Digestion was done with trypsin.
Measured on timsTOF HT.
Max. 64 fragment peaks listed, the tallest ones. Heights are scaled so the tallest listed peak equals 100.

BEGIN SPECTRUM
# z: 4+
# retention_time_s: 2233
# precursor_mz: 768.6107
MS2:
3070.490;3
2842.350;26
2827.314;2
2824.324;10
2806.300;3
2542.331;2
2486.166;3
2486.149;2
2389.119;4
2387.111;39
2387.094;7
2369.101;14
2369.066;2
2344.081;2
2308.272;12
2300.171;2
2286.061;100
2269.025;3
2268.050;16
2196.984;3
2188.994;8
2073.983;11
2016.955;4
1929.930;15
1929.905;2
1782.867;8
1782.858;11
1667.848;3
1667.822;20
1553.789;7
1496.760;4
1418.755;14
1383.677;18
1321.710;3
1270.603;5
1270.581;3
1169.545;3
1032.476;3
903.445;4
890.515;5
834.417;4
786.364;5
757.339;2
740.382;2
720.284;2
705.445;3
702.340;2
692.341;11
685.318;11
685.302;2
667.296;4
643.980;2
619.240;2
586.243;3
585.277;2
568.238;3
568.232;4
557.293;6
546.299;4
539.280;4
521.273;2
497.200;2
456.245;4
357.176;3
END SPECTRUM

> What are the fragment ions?
* 546.30 = y5
* 740.38 = y7 +GH
* 903.45 = y8 +Y
* 1032.48 = y9 +E
* 1169.55 = y10 +H
* 585.28 = y10^2
* 1270.60 = y11 +T
* 1383.68 = y12 +I
* 692.34 = y12^2
* 1496.76 = y13 +I
* 1553.79 = y14 +G
* 1667.82 = y15 +N
* 834.42 = y15^2
* 1782.86 = y16 +D
* 1929.93 = y17 +F
* 643.98 = y17^3
* 2016.96 = y18 +S
* 2073.98 = y19 +G
* 2188.99 = y20 +D
* 2286.06 = y21 +P
* 2387.09 = y22 +T
* 2486.17 = y23 +V
* 2842.35 = y27
* 586.24 = b6
* 685.32 = b7 +V
* 786.36 = b8 +T
* 2268.05 = y21-H2O
* 2269.03 = y21-NH3
* 2369.10 = y22-H2O
* 2824.32 = y27-H2O
* 497.20 = b5-H2O
* 568.24 = b6-H2O
* 667.30 = b7-H2O
* 357.18 = int. PSTA
* 456.25 = int. PSTAV
* 557.29 = int. PSTAVT
* 619.24 = int. PDGSFD

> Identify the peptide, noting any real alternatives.
NDPSTAVTPDGSFDNGIITHEYGHGISNR
Certainty: 99%

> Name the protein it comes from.
T9SS C-terminal target domain-containing protein (D1631_12965, A0A3M7TKP2), residues 538 to 566 (other genes whose proteins hold it: 1).

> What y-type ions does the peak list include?
y5, y7, y8, y9, y10, y11, y12, y13, y14, y15, y16, y17, y18, y19, y20, y21, y22, y23 and y27.